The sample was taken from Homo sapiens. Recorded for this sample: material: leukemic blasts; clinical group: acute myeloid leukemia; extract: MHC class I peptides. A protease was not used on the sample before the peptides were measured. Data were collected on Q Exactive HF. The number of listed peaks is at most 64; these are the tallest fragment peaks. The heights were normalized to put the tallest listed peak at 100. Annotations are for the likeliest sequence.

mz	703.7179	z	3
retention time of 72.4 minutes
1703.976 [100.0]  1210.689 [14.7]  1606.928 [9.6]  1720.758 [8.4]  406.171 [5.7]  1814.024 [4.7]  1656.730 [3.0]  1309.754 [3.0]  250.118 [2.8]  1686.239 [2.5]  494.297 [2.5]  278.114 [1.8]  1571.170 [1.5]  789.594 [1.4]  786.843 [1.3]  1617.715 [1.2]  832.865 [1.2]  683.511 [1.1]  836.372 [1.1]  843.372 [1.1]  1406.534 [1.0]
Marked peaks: 1210.689 [y12]; 1309.754 [y13]; 1606.928 [y16]; 1703.976 [y17]; 278.114 [b2]; 406.171 [b3]; 1814.024 [y18-H2O]; 250.118 [a2]; 494.297 [int PPTVV]
Top candidate: NYQPPTVVPGGDLAKVQRAV
Confidence: good, 90%
Could also be: -
PTMs: none; Explained intensity: 85%; Cleavages seen: 5 of 19; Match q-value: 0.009; Measured neutral mass: 2108.132 Da